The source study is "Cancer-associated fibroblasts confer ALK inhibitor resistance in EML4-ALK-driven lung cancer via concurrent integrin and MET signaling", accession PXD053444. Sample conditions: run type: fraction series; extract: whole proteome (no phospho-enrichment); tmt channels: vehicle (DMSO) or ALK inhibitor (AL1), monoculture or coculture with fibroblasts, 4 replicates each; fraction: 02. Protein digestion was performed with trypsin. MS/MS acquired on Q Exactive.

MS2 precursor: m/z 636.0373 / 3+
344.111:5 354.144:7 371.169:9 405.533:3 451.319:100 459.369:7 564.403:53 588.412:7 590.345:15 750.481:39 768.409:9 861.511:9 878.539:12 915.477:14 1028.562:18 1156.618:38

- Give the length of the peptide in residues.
  Its length is 12 residues.

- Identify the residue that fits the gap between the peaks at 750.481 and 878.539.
  Taking the difference yields 128.058, in agreement with glutamine (Q), residue mass 128.059.

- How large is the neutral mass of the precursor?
  1905.090 Da, which is the difference m/z − 1.00728 multiplied by 3.

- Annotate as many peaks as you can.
  451.319 y1
564.403 y2
750.481 y3
878.539 y4
371.169 b3
768.409 b6
915.477 b7
1028.562 b8
1156.618 b9
861.511 y4-NH3
354.144 b3-NH3

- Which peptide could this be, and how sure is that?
  NQQLQRFIQWLK[+304.2071], probability 99%

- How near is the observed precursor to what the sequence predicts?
  Referenced to the computed m/z of 636.0376, the error is -0.5 ppm.

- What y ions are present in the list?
  y1, y2, y3 and y4.

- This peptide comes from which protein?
  Translation initiation factor eIF2B subunit epsilon (EIF2B5, Q13144), residues 700 to 711.

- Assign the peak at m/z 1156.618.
  You are looking at b9 at m/z 1156.618, which corresponds to the first 9 residues (NQQLQRFIQ), charge 1+.